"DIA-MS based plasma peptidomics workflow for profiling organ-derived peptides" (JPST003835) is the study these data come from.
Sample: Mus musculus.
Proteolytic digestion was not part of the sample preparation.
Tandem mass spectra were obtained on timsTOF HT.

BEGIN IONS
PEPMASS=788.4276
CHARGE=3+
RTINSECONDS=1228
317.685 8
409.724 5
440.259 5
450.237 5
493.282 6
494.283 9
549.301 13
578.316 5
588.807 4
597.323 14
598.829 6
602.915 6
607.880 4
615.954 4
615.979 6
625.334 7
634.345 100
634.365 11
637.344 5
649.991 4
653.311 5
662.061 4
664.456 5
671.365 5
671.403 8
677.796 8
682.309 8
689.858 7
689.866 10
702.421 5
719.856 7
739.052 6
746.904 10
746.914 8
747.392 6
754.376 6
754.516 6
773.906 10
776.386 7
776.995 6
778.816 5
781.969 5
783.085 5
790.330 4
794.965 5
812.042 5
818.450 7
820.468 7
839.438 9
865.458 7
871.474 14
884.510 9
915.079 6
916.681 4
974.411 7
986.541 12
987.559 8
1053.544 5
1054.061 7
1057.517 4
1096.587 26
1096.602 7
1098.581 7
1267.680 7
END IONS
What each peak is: {"440.259": "y4", "634.365": "y6 +PP", "317.685": "y6++", "818.450": "y8 +PS", "409.724": "y8++", "986.541": "y10 +PA", "1267.680": "y13 +PPS", "634.345": "y13++", "746.904": "y15++ +PQ", "1053.544": "y22++", "871.474": "b9", "1096.587": "b11 +PQ", "597.323": "b12++ +P", "865.458": "b18++", "625.334": "y13-H2O++", "689.858": "y14-NH3++", "773.906": "y16-NH3++", "588.807": "b12-NH3++", "637.344": "b13-NH3++"}
Proposed peptides:
1) TRPPGPPPAPQPPSPAPSPPPRPA (90%)
PTMs: none
Molecular formula: C108H167N31O29
Monoisotopic mass: 2362.2546 Da
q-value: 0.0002
Protein: Proline-rich AKT1 substrate 1 (Akt1s1, Q9D1F4)
Protein's organism: Mus musculus
Precursor neutral mass: 2362.261 Da
Order not fixed by the main ion series: T1-R2, P3-A9, P10-Q11, P13-S14, P15-A16, P17-S18, P21-A24